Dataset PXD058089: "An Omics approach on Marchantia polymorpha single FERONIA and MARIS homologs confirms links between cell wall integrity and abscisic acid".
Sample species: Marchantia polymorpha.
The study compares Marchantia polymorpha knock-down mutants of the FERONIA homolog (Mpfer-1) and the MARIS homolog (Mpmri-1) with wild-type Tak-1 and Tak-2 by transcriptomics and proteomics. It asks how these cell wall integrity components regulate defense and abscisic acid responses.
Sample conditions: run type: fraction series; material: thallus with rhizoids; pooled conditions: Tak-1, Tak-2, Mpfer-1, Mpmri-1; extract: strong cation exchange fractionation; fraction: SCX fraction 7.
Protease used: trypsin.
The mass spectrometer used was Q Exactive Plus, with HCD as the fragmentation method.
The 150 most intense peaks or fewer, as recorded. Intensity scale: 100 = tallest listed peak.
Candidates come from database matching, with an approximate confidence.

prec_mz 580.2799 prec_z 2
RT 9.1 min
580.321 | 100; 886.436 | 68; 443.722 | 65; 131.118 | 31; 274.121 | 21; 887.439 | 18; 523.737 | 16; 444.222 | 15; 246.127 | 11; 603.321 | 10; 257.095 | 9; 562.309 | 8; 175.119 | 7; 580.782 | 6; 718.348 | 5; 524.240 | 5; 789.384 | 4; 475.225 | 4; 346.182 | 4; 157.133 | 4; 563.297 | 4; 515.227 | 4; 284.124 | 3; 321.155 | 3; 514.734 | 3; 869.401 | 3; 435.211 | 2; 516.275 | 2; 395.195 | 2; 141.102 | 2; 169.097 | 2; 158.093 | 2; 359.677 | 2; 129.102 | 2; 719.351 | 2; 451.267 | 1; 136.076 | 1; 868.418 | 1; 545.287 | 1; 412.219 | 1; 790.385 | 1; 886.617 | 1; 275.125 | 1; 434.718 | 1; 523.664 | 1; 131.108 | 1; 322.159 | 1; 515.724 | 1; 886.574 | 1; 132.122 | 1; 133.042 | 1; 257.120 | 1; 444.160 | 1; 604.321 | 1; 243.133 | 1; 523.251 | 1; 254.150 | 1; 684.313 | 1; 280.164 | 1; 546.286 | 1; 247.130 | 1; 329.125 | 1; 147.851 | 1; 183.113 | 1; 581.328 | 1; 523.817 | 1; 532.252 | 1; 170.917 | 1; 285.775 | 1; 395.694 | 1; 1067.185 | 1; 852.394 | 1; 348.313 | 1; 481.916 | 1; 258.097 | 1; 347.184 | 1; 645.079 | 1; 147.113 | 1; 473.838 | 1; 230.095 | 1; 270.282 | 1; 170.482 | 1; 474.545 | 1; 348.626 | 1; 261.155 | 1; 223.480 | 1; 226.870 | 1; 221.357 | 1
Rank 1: LC[Carbamidomethyl]PADKEGNR (secure, 99%)
Modified residues: carbamidomethylation on C2
Elemental formula: C46H78N16O17S
Matched intensity: 58%
Backbone bonds with an ion: 8 of 9
Taxon: Marchantia polymorpha
Observed mass: 1158.545 Da
Order not fixed by the main ion series: G8-N9
Interpreted peaks:
  133.042 immonium C(cam)
  141.102 int(PA-CO)
  158.093 y1-NH3+
  169.097 int(PA)
  175.119 y1+
  246.127 a2+
  247.130 a2+ M+1
  274.121 b2+
  275.125 b2+ M+1
  284.124 int(PAD)
  329.125 int(C[Carbamidomethyl]PA)
  346.182 y3+
  347.184 y3+ M+1
  359.677 y6++
  395.195 y7++
  395.694 y7++ M+1
  412.219 int(PADK)
  434.718 y8-H2O++
  435.211 y8-NH3++
  443.722 y8++
  444.222 y8++ M+1
  475.225 y4+
  514.734 y9-H2O++
  515.227 y9-NH3++
  515.724 y9-NH3++ M+1
  523.737 y9++
  524.240 y9++ M+1
  603.321 y5+
  604.321 y5+ M+1
  718.348 y6+
  719.351 y6+ M+1
  789.384 y7+
  790.385 y7+ M+1
  868.418 y8-H2O+
  886.436 y8+
  887.439 y8+ M+1